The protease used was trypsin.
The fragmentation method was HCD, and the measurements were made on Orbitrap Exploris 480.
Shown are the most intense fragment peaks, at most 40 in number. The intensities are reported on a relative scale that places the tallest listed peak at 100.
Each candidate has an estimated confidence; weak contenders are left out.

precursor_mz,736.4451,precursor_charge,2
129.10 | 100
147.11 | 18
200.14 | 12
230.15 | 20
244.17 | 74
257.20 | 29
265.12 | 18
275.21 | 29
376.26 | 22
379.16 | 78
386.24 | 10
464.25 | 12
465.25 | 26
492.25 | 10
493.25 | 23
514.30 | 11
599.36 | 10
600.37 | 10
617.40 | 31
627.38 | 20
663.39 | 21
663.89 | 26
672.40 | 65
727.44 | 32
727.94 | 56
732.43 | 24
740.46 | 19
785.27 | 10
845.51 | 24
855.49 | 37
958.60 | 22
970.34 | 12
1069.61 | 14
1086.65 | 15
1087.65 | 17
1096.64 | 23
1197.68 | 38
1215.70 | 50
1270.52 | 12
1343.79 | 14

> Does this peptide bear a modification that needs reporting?
No, nothing to report.

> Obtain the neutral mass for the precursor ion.
1470.876 Da, calculated as (m/z − 1.00728) × 2.

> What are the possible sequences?
KKEQLIDQLTKK
Est. probability: 0.99
Competing matches: none

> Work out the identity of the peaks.
y1-H2O = 129.10 | y1 = 147.11 | internal-TK = 230.15 | b2 = 257.20 | y2 = 275.21 | y3 = 376.26 | b3 = 386.24 | b4 = 514.30 | y5-NH3 = 600.37 | y5 = 617.40 | b5 = 627.38 | b11 2+ = 663.39 | y11-NH3 2+ = 663.89 | y11 2+ = 672.40 | parent-H2O 2+ = 727.44 | parent-NH3 2+ = 727.94 | y6 = 732.43 | b6 = 740.46 | y7 = 845.51 | b7 = 855.49 | y8 = 958.60 | y9-NH3 = 1069.61 | y9 = 1086.65 | y9 isotope = 1087.65 | b9 = 1096.64 | b10 = 1197.68 | y10 = 1215.70 | y11 = 1343.79

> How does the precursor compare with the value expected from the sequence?
Expected m/z 736.4458; deviation -0.9 ppm.

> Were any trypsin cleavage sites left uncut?
3, located after K1, K2 and K11.

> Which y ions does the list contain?
y1, y2, y3, y5, y6, y7, y8, y9, y10 and y11.